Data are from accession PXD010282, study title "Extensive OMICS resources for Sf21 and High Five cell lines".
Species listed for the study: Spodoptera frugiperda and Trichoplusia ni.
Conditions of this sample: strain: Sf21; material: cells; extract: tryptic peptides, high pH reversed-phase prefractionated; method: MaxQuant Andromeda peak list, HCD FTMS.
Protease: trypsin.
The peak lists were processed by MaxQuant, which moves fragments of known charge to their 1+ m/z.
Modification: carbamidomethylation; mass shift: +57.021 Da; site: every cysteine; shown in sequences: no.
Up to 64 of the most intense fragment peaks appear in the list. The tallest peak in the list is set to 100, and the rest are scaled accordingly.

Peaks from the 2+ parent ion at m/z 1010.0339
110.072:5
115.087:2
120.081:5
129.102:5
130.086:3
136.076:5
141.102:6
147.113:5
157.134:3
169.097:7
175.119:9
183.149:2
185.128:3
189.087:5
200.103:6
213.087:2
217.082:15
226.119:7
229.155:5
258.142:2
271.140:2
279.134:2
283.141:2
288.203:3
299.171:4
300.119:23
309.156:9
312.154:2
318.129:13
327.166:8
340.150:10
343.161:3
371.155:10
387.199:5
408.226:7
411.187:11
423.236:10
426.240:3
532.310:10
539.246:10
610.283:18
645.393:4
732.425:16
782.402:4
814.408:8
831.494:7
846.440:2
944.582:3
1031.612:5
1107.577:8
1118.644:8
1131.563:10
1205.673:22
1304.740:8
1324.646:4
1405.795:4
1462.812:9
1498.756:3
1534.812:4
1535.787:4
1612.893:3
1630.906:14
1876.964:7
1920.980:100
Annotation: 147.113 is y1 +K | 532.310 is y5 | 645.393 is y6 +L | 732.425 is y7 +S | 831.494 is y8 +V | 944.582 is y9 +L | 1031.612 is y10 +S | 1118.644 is y11 +S | 1205.673 is y12 +S | 1304.740 is y13 +V | 1405.795 is y14 +T | 1462.812 is y15 +G | 1630.906 is y17 +PA | 217.082 is b2 +SE | 318.129 is b3 +T | 129.102 is y1-H2O | 130.086 is y1-NH3 | 1612.893 is y17-H2O | 300.119 is b3-H2O | 371.155 is b4-H2O | 539.246 is b6-H2O | 189.087 is a2 | 226.119 is internal PAG | 327.166 is internal PAGT
Match: SETAPAGTVSSSLVSLGNTLK (prob. 99%)
PTMs: none | Molecular formula: C85H147N23O33 | Calculated monoisotopic mass: 2018.0532 Da | Cleavages seen: 15 of 20 | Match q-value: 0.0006